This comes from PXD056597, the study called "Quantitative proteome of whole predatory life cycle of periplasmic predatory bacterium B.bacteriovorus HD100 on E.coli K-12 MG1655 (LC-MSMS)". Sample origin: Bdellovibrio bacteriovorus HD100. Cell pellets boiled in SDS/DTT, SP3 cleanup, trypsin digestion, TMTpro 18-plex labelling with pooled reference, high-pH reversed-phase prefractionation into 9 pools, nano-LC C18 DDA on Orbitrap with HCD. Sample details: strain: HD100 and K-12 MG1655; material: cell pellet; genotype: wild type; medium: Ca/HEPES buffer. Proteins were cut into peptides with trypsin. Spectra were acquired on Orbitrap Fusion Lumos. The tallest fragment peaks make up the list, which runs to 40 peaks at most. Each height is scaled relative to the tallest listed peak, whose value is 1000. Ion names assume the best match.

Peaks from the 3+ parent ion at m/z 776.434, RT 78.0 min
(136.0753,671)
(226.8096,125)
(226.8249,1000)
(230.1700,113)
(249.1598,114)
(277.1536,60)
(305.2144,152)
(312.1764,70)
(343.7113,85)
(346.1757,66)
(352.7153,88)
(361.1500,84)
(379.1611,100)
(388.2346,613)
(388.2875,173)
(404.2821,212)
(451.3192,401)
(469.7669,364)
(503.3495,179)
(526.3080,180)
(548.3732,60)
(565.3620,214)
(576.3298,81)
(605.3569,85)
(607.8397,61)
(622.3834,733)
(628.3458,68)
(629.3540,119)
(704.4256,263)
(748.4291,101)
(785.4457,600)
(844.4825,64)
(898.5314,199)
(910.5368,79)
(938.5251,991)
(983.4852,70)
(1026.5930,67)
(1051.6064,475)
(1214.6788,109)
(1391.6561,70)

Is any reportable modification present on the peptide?
Yes, specifically a TMTpro tag on the N-terminus and a TMTpro tag on K15.

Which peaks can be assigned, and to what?
451.3192 is y1 +K[+304.2071], 565.3620 is y2 +N, 622.3834 is y3 +G, 785.4457 is y4 +Y, 898.5314 is y5 +L, 1026.5930 is y6 +Q, 404.2821 is b1 +[+304.2071]-V, 503.3495 is b2 +V, 704.4256 is b4 +SN, 938.5251 is b6 +AY, 1051.6064 is b7 +I, 1214.6788 is b8 +Y, 605.3569 is y3-NH3, 249.1598 is internal-YI-CO, 277.1536 is internal-YI, 361.1500 is internal-YSQ-H2O, 379.1611 is internal-YSQ, 136.0753 is imm(Y), 305.2144 is whole tag

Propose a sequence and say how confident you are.
[+304.2071]-VVSNAYIYSQLYGNK[+304.2071]
Assignment confidence: almost certain

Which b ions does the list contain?
b1, b2, b4, b6, b7 and b8.

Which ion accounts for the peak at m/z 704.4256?
That peak, m/z 704.4256, is b4: the first 4 residues (VVSN), charge 1+.

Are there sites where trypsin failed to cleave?
Zero missed sites.

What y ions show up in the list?
y1, y2, y3, y4, y5 and y6.